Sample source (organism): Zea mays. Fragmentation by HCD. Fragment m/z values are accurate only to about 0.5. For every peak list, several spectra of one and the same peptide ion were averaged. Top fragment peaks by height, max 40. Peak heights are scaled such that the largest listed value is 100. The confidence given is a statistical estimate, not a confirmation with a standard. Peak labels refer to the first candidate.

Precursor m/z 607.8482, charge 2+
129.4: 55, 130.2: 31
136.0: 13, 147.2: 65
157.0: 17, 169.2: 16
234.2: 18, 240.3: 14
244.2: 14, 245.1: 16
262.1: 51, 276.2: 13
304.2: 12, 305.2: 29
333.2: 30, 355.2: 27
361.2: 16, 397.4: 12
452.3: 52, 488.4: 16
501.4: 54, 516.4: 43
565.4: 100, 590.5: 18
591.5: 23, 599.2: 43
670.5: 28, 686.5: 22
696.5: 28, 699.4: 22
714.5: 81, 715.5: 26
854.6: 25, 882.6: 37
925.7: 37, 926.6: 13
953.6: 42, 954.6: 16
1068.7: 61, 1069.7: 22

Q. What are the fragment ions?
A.
147.2	y1 +K
262.1	y2 +D
333.2	y3 +A
501.4	y5 +PA
699.4	y7 +PT
304.2	b2 +RF
516.4	b4 +VL
714.5	b6 +PT
882.6	b8 +PA
953.6	b9 +A
1068.7	b10 +D
244.2	y2-H2O
245.1	y2-NH3
696.5	b6-H2O
276.2	a2
488.4	a4
686.5	a6
854.6	a8
599.2	parent-H2O 2+
715.5	b6 13C
954.6	b9 13C
1069.7	b10 13C

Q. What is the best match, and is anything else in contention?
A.
1. RFVLPTPAADK (secure, 99%)

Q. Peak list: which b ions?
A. b2, b4, b6, b8, b9 and b10.